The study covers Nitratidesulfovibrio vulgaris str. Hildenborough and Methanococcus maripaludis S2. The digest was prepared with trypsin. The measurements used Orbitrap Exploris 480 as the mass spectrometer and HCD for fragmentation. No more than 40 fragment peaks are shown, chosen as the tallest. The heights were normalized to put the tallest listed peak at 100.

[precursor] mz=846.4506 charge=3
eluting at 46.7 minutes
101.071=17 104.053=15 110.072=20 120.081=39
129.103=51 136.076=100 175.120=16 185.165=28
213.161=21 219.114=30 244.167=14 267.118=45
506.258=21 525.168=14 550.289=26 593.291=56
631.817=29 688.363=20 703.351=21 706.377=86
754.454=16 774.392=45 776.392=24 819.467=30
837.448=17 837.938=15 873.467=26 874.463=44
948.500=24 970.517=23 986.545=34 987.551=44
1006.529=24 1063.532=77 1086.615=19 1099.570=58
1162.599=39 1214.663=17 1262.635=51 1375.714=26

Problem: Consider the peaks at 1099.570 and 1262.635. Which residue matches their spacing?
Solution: The spacing comes out at 163.065. That corresponds to tyrosine (Y), residue mass 163.063.

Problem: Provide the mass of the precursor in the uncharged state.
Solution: 2536.330 Da, found by subtracting 1.00728 from the m/z and multiplying the difference by 3.

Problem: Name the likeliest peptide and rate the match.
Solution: ILREEISEEYLVDEIISETTR (strong)

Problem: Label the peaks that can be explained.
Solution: Y immonium 136.076, y1 175.120, int. LV-CO 185.165, int. LV 213.161, y4 506.258, b9^2+ 550.289, y5 593.291, b10^2+ 631.817, b11^2+ 688.363, y6 706.377, b6 754.454, y7 819.467, y8 948.500, b8 970.517, y9 1063.532, b9 1099.570, y10 1162.599, b10 1262.635, b11 1375.714
Likely co-fragmented peptide: YMDDPMETGPLAQVLVAYAQGHK [z=3] - b4 525.168, y6 703.351, y7 774.392, y8 873.467, y9 986.545